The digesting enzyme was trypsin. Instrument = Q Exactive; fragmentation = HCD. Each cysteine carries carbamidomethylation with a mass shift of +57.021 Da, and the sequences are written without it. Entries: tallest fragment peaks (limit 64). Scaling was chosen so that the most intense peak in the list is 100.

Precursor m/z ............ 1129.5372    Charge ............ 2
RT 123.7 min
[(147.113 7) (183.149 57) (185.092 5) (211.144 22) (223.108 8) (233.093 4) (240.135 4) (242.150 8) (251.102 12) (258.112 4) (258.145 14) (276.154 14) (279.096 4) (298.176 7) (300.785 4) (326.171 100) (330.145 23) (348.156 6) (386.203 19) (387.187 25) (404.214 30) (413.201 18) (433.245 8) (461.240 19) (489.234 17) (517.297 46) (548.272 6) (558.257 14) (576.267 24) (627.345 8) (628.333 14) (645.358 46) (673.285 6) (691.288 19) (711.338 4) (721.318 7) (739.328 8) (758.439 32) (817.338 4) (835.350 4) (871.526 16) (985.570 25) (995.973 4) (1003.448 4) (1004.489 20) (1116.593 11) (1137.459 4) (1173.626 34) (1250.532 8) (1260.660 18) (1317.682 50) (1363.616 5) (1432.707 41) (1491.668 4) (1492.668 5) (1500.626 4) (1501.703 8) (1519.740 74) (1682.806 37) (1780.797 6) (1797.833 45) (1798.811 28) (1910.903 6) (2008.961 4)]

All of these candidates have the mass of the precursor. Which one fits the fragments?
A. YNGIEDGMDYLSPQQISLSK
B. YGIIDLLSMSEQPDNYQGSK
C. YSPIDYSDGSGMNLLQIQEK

Final answer: C, YSPIDYSDGSGMNLLQIQEK. The counts of b and y ions that match are 1 for A, 1 for B and 23 for C.

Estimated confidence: 99%
Marked peaks: 147.113 -> y_1; 183.149 -> PI-CO internal; 185.092 -> SP internal; 211.144 -> PI internal; 223.108 -> a_2; 233.093 -> b_2-H2O; 242.150 -> LQ internal; 251.102 -> b_2; 258.145 -> y_2-H2O; 276.154 -> y_2; 279.096 -> DY internal; 298.176 -> SPI internal; 326.171 -> PID internal; 330.145 -> b_3-H2O; 348.156 -> b_3; 386.203 -> y_3-H2O; 387.187 -> y_3-NH3; 404.214 -> y_3; 413.201 -> SPID internal; 433.245 -> a_4; 461.240 -> b_4; 489.234 -> PIDY internal; 517.297 -> y_4; 548.272 -> a_5; 558.257 -> b_5-H2O; 576.267 -> b_5; 627.345 -> y_5-H2O; 628.333 -> y_5-NH3; 645.358 -> y_5; 691.288 -> PIDYSD internal; 711.338 -> a_6; 721.318 -> b_6-H2O; 739.328 -> b_6; 758.439 -> y_6; 871.526 -> y_7; 985.570 -> y_8; 995.973 -> y_18-NH3^2+; 1004.489 -> y_18^2+; 1173.626 -> y_10; 1260.660 -> y_11; 1317.682 -> y_12; 1432.707 -> y_13; 1500.626 -> b_14; 1519.740 -> y_14; 1682.806 -> y_15; 1780.797 -> y_16-NH3; 1797.833 -> y_16; 1910.903 -> y_17